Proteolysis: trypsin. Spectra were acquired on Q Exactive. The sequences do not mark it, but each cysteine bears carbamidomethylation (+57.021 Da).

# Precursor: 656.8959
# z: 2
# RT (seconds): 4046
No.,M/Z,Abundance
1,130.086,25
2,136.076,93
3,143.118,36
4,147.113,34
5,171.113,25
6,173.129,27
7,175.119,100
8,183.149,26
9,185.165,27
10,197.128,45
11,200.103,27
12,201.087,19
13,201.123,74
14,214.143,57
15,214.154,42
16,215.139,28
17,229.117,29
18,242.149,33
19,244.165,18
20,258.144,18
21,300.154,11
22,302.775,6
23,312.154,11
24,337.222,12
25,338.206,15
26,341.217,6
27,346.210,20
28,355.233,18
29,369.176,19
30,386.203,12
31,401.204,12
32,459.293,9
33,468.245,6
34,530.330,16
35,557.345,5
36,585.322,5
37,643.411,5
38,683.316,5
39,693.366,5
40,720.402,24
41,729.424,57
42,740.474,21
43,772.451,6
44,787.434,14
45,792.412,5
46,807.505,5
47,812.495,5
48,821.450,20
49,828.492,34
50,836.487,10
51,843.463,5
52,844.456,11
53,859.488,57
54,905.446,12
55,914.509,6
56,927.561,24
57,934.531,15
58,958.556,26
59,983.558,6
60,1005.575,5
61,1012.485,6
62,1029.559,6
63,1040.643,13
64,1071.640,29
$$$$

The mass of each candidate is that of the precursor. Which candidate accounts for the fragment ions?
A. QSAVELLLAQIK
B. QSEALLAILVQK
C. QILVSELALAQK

C, namely QILVSELALAQK. b and y ion matches: 3 for A, 1 for B and 11 for C.

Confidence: 0.99
Marked peaks: {"y1": 147.113, "y3": 346.210, "y4": 459.293, "y5": 530.330, "y6": 643.411, "y7": 772.451, "y8": 859.488, "y9": 958.556, "y10": 1071.640, "b2": 242.149, "b3": 355.233, "y1-NH3": 130.086, "y2-NH3": 258.144, "b3-H2O": 337.222, "b3-NH3": 338.206, "b8-H2O": 836.487, "a2": 214.154, "int(SELA)": 401.204}